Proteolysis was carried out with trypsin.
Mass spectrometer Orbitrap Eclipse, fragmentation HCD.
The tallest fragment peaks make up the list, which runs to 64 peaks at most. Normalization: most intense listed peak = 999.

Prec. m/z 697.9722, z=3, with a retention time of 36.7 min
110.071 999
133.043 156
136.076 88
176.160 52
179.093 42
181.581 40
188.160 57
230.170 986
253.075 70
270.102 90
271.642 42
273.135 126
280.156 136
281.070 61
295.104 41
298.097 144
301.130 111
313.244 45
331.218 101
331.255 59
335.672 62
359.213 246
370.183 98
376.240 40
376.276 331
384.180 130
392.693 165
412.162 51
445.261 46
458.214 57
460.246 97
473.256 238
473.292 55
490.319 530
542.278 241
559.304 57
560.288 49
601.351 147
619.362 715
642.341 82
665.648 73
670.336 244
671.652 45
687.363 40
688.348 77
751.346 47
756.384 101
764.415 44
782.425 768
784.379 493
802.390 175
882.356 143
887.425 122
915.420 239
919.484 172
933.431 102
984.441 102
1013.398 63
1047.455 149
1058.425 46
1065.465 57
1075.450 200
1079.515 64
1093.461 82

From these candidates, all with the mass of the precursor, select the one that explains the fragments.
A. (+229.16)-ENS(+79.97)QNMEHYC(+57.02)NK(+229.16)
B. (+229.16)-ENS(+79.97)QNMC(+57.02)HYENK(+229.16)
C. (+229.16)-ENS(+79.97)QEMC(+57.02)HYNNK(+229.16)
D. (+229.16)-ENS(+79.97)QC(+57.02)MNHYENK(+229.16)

(B)
Matches (b and y ions) = 7 for A, 11 for B, 4 for C and 8 for D.

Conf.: 0.99
Ions assigned: imm. H at 110.071, tag ion at 230.170, y(4) at 782.425, y(3) at 619.362, y(2) at 490.319, b(5)-H3PO4 at 784.379, y(1) at 376.276, b(1) at 359.213, b(4)-H3PO4 at 670.336, b(3)-H3PO4 at 542.278, b(6)-H3PO4 at 915.420, b(2) at 473.256, b(7)-H3PO4 at 1075.450, y(5) at 919.484, imm. C(cam) at 133.043, y(3)-H2O at 601.351, int C(+57.02)H at 298.097, b(5) at 882.356, int HY-CO at 273.135, int HY at 301.130, a(1) at 331.218, y(5)²⁺ at 460.246, int C(+57.02)H-CO at 270.102, imm. Y at 136.076, y(6) at 1079.515, b(6) at 1013.398, y(2)-NH3 at 473.292, a(2) at 445.261, y(4)-H2O at 764.415